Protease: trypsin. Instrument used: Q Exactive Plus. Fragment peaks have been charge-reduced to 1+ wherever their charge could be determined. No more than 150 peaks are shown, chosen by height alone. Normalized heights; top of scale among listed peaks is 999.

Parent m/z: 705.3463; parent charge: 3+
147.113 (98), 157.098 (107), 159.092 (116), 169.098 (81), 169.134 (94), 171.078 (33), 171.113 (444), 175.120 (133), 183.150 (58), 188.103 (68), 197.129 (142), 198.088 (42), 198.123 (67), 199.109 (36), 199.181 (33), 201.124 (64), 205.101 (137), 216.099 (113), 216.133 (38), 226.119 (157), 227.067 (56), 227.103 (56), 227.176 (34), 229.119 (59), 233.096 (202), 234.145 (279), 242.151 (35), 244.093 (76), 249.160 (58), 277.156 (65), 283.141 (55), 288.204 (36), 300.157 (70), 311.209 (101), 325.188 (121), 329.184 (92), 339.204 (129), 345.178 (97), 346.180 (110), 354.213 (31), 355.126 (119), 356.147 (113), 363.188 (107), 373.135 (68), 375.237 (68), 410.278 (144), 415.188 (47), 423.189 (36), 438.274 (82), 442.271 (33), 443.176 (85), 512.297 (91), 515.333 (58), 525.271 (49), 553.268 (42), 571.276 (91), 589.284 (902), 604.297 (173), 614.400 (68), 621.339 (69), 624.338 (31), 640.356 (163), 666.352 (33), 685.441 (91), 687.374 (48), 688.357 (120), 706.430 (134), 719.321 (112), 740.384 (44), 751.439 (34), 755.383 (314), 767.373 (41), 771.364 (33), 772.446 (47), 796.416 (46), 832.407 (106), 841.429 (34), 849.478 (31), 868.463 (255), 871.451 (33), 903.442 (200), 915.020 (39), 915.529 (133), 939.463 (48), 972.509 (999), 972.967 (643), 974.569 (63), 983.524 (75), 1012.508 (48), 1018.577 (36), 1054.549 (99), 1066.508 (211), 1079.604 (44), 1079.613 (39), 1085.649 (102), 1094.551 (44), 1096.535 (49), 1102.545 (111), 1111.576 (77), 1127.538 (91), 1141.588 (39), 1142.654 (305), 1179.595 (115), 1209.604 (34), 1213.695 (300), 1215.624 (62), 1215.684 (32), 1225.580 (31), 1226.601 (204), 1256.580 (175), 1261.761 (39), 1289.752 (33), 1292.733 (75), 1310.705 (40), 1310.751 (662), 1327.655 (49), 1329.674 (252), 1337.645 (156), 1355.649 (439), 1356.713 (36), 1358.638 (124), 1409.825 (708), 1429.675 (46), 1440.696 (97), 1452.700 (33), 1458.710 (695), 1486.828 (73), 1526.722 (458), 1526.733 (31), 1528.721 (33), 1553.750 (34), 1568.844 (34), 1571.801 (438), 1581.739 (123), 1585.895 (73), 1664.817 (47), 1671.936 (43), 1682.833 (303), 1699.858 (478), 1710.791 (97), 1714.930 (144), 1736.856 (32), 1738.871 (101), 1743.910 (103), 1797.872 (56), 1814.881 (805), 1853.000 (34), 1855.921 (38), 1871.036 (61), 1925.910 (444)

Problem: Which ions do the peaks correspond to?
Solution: y1 (147.113), y2 (234.145), y3 (363.188), y5 (589.284), y6 (688.357), y9 (1102.545), y10 (1215.624), y11 (1329.674), y12 (1458.710), y13 (1571.801), y14 (1699.858), y15 (1814.881), b2 (171.113), b3 (300.157), b4 (415.188), y2-H2O (216.133), y3-H2O (345.178), y5-H2O (571.276), y12-H2O (1440.696), y14-NH3 (1682.833), y14-H2O²⁺ (841.429), y16-H2O (1925.910), int(EDQ-H2O) (355.126), int(PEE) (356.147), int(EDQ) (373.135), int(PEES) (443.176)

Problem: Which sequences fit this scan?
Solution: AVEDQIENLREEVPEESK (confidence 99%)

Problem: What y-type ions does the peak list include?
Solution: y1, y2, y3, y5, y6, y9, y10, y11, y12, y13, y14 and y15.

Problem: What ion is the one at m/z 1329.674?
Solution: The peak at m/z 1329.674 is y11: the last 11 residues (NLREEVPEESK), charge 1+.

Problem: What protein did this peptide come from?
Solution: Ribonuclease R (rnr, A0A7H8U9V1), residues 240 to 257.